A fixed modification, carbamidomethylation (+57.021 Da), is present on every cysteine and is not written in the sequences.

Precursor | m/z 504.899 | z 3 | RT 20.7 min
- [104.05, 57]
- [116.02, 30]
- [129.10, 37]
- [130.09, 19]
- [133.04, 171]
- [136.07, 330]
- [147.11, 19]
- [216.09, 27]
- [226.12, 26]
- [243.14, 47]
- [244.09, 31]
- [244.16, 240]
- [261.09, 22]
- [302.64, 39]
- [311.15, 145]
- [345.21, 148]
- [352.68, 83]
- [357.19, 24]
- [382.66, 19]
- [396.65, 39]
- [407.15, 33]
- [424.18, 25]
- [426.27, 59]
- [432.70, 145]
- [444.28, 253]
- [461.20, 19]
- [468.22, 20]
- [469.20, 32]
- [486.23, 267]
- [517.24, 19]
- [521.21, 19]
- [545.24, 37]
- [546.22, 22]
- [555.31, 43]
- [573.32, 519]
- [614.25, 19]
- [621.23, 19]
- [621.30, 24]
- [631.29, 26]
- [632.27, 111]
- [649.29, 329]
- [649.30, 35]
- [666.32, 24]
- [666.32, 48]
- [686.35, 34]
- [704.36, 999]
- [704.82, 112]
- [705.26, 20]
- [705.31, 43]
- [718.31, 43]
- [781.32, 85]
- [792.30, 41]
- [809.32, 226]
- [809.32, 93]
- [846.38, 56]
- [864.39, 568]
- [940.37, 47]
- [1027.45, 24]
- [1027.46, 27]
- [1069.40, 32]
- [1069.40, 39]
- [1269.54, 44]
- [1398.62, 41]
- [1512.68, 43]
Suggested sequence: NKNEYCMEVTPK
Certainty: firm
Modifications: only the fixed ones
Calculated mass: 1511.6749 Da
Explained intensity: 83%
Order not shown by the fragments: none
Labelled peaks:
* 704.36 = y6
* 864.39 = y7
* 573.32 = y5
* 136.07 = immonium Y
* 649.29 = b5
* 486.23 = b4
* 444.28 = y4
* 244.16 = y2
* 133.04 = immonium C(cam)
* 345.21 = y3
* 432.70 = y7++
* 632.27 = b5-NH3
* 809.32 = b6
* 781.32 = a6
* 352.68 = y6++
* 426.27 = y4-H2O
* 104.05 = immonium M
* 846.38 = y7-H2O
* 243.14 = b2
* 940.37 = b7
* 1269.54 = b10
* 1512.68 = prec
* 555.31 = y5-H2O
* 792.30 = b6-NH3
* 1398.62 = y11
* 396.65 = b6-NH3++
* 1069.40 = b8
* 129.10 = y1-H2O
* 686.35 = y6-H2O
* 407.15 = internal NEY
* 469.20 = b4-NH3
* 244.09 = internal NE
* 1027.46 = y8
* 226.12 = b2-NH3
* 631.29 = b5-H2O
* 424.18 = y7-NH3++
* 621.30 = a5
* 357.19 = b3
* 468.22 = b4-H2O
* 130.09 = y1-NH3
* 147.11 = y1

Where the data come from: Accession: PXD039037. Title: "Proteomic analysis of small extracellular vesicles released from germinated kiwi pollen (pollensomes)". The sample comes from Actinidia chinensis. Conditions of this sample: material: extracellular vesicles from pollen; treatment: germinated pollen; medium: germination medium (10% sucrose, boric acid, calcium nitrate). Digestion was done with trypsin. The mass spectrometer used for acquisition was TripleTOF 6600.